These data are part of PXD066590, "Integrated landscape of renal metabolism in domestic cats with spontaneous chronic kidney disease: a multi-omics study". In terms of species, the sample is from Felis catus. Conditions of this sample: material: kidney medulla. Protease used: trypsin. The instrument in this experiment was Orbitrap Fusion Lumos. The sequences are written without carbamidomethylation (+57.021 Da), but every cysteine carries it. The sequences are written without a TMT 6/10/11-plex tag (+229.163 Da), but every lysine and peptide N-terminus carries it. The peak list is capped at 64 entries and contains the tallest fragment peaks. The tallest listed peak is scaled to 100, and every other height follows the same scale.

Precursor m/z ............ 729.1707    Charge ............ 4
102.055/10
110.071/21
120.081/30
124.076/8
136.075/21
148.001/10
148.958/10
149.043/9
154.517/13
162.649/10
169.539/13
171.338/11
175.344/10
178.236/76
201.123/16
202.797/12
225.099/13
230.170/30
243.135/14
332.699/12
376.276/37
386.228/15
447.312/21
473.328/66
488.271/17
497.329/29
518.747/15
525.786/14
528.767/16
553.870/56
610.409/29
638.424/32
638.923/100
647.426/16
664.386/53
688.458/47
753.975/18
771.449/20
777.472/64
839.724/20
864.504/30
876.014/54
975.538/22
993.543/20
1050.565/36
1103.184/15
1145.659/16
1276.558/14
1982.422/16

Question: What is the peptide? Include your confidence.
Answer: GYTLLSEGIDEMVGIIYKPK - 0.99

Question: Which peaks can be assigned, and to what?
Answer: [(102.055, "immonium E"), (136.075, "immonium Y"), (201.123, "LS internal"), (230.170, "intact tag"), (376.276, "y1"), (473.328, "y2"), (497.329, "y4++"), (553.870, "y5++"), (610.409, "y6++"), (638.923, "y7++"), (664.386, "b4"), (688.458, "y8++"), (753.975, "y9++"), (777.472, "b5"), (864.504, "b6"), (876.014, "y11++"), (975.538, "b7-H2O"), (993.543, "b7"), (1050.565, "b8")]